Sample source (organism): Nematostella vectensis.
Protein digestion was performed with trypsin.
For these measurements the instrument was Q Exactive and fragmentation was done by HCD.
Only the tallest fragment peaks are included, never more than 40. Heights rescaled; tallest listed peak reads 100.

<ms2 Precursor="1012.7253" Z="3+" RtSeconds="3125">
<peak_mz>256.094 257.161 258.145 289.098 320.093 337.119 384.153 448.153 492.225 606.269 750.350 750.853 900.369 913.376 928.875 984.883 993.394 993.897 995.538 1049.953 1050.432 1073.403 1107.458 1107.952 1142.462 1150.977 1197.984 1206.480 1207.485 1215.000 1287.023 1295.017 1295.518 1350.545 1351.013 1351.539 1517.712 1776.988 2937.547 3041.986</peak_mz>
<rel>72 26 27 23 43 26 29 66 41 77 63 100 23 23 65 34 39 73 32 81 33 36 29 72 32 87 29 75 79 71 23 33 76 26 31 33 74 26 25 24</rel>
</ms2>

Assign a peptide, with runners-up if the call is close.
  M[+15.9949]GDQC[+57.0215]QSDIEC[+57.0215]RPNQQC[+57.0215]C[+57.0215]FNGC[+57.0215]QK | 99%

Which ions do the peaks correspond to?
[(256.094, "b3-CH4SO"), (257.161, "y2-H2O"), (258.145, "y2-NH3"), (289.098, "internal-QC[+57.0215]"), (320.093, "b3"), (384.153, "b4-CH4SO"), (448.153, "b4"), (492.225, "y4"), (606.269, "y5"), (913.376, "y7"), (928.875, "y14 2+"), (984.883, "y15-NH3 2+"), (993.394, "y15 2+"), (993.897, "y15 2+ iso1"), (1049.953, "y16 2+"), (1073.403, "y8"), (1107.458, "y17 2+"), (1107.952, "y17 2+ iso1"), (1142.462, "y18-NH3 2+"), (1150.977, "y18 2+"), (1206.480, "y19-NH3 2+"), (1215.000, "y19 2+"), (1295.017, "y20 2+"), (1295.518, "y20 2+ iso1"), (1350.545, "y21-NH3 2+")]

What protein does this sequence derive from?
WAP domain-containing protein (NEMVEDRAFT_v1g113727, A7SCV5), residues 183 to 206.

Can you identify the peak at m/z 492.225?
For m/z 492.225, the assignment is y4: the last 4 residues (GCQK), charge 1+.

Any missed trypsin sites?
No.

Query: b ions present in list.
b3 and b4.